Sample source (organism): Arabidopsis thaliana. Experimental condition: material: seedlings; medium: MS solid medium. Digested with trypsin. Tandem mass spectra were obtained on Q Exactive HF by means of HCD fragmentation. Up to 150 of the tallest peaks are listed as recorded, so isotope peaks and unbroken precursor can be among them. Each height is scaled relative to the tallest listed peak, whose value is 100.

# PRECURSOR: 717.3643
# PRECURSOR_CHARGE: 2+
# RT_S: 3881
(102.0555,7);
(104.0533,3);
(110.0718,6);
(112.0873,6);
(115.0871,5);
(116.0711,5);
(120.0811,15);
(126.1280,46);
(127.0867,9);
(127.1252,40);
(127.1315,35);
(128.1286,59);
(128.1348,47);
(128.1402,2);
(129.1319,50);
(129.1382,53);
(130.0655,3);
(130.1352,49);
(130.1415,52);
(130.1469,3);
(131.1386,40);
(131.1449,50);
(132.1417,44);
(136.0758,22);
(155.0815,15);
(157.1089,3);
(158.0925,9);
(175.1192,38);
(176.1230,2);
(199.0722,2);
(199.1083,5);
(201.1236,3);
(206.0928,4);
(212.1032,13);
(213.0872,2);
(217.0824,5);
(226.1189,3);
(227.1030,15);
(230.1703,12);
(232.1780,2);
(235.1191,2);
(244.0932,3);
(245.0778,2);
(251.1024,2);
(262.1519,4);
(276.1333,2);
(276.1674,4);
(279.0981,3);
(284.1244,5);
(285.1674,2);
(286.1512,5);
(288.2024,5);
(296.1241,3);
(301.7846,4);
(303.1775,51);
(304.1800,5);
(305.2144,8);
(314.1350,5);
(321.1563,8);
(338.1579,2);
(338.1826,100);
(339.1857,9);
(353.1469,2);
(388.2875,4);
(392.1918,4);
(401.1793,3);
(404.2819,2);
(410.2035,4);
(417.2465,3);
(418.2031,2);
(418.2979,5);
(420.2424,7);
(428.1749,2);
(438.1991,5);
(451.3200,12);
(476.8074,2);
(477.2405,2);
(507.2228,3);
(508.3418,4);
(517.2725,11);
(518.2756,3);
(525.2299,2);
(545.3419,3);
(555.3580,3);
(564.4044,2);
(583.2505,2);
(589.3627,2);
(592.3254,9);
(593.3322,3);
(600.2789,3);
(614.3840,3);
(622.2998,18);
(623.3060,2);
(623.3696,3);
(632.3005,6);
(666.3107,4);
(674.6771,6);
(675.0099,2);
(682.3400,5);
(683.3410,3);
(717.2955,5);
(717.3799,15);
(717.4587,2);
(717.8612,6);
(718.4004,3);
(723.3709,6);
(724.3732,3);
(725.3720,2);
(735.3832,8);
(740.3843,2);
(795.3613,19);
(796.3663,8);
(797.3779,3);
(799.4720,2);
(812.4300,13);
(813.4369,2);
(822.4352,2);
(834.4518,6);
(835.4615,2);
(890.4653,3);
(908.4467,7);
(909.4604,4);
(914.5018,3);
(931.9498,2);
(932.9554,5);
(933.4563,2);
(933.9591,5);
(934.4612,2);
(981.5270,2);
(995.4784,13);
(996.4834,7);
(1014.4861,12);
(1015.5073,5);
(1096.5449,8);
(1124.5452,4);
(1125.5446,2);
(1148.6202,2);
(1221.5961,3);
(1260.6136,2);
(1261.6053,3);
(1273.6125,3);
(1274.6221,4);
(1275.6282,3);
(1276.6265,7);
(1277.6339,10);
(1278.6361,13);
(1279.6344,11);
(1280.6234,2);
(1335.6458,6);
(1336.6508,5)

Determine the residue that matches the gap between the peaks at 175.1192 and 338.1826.
Spacing 163.0634 -> tyrosine (Y), residue mass 163.0633.

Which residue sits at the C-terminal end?
R = arginine.

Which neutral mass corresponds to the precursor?
First m/z − 1.00728, then × 2: 1432.714 Da.

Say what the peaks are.
- 175.12: y1+
- 338.18: y2+
- 600.28: y4+
- 812.43: y6+
- 1014.49: y8+
- 420.24: b1+
- 622.30: b3+
- 735.38: b4+
- 834.45: b5+
- 981.53: b6+
- 1096.54: b7+
- 157.11: y1-H2O+
- 158.09: y1-NH3+
- 321.16: y2-NH3+
- 583.25: y4-NH3+
- 112.09: immonium R-NH3
- 120.08: immonium F
- 136.08: immonium Y
- 305.21: cleaved tag
- 126.13: tag reporter
- 127.13: tag reporter
- 127.13: tag reporter
- 128.13: tag reporter
- 128.13: tag reporter
- 128.14: tag reporter
- 129.13: tag reporter
- 129.14: tag reporter
- 130.14: tag reporter
- 130.14: tag reporter
- 130.15: tag reporter
- 131.14: tag reporter
- 131.14: tag reporter
- 132.14: tag reporter
- 176.12: y1+ iso1
- 339.19: y2+ iso1
- 623.31: b3+ iso1
- 813.44: y6+ iso1
- 835.46: b5+ iso1

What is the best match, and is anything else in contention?
(tmtpro)-DSDIVFDYR (prob. 99%)